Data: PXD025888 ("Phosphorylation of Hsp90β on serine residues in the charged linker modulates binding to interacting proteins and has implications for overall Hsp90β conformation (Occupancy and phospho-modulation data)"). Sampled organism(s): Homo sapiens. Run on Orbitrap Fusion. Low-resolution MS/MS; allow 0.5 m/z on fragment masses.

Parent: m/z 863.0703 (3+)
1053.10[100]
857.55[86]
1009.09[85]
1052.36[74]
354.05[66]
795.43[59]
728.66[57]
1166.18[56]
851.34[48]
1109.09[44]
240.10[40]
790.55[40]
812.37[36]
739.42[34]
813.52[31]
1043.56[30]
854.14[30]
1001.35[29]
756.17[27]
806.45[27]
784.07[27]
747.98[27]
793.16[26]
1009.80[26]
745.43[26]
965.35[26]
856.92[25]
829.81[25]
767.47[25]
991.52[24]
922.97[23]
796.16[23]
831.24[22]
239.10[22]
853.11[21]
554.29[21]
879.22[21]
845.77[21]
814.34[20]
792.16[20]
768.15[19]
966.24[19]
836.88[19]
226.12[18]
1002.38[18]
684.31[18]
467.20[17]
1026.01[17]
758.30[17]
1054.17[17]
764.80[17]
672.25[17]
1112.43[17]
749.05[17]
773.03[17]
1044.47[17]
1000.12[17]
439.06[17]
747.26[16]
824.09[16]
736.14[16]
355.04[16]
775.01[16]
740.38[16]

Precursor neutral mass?
2586.189 Da, the result of (m/z minus 1.00728) times 3.

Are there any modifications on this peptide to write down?
Yes. Modification list: a heavy SILAC label on R13 and a heavy SILAC label on K23.

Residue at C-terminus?
K, that is, lysine.

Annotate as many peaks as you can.
y2 +AK[Label:13C(6)15N(2)]	226.12
y3 +Q	354.05
y7	812.37
y12^2	728.66
y17^2	965.35
y18^2 +S	1009.09
y19^2 +S	1052.36
y20^2 +L	1109.09
y21^2 +N	1166.18
b15^2	831.24
b2-H2O	239.10
b2-NH3	240.10
b4-NH3	467.20
b17-H2O^2	922.97
b18-H2O^2	991.52
b5-NH3 or b15^3	554.29
b7 or b20^3	745.43
y3 M+1	355.04

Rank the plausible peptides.
QQNLSSSSNADQR[Label:13C(6)15N(4)]PHDSHSFQAK[Label:13C(6)15N(2)]
Probability correct: 0.99

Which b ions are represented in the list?
b15.